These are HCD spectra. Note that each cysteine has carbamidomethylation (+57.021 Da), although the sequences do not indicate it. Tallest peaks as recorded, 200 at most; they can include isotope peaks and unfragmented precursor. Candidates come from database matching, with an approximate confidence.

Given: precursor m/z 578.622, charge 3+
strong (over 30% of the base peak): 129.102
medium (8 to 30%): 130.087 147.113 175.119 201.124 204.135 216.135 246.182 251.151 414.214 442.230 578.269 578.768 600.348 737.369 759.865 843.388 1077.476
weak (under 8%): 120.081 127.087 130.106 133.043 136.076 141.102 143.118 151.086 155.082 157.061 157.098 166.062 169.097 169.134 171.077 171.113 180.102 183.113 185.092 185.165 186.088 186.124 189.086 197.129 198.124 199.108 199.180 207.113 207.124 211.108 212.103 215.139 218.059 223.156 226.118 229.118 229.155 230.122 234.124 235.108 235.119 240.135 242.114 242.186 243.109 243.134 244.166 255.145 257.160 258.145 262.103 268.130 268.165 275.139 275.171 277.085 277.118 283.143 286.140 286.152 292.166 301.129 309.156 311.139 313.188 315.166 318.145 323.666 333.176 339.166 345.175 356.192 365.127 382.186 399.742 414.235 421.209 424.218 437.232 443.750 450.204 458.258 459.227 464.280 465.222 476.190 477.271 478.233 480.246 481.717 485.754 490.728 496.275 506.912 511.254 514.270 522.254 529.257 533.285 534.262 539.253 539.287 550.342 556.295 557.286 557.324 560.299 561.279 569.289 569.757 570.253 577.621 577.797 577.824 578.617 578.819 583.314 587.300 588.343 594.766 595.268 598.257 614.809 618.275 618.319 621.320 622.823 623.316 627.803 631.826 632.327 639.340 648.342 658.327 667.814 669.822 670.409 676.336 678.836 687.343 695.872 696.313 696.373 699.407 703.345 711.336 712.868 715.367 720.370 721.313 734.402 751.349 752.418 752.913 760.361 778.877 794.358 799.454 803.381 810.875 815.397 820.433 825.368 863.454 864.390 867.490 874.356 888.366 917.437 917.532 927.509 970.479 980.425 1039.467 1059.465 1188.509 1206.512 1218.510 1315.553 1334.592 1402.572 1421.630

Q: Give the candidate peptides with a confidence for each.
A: KSPSKEPHFTDFEGK - 98%

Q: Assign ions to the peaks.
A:
y1	147.113
y2	204.135
y3	333.176
y4	480.246
y5	595.268
y7	843.388
y8(2+)	490.728
y9(2+)	539.253
y12(2+)	711.336
y13(2+)	759.865
y13(3+)	506.912
y14(2+)	803.381
b2	216.135
b3	313.188
b3(2+)	157.098
y1-18	129.102
y1-17	130.087
y2-18	186.124
y3-18	315.166
y8-18(2+)	481.717
y10-18(2+)	594.766
y13-17(2+)	751.349
b2-18	198.124
b2-17	199.108
b6-18	639.340
b8-18(2+)	437.232
b9-17(2+)	511.254
int. SKE	345.175
int. PHF	382.186
int. PSKE	442.230
int. PSKEP	539.287
immonium F	120.081
y1-18 13C	130.106
y13(2+) 13C	760.361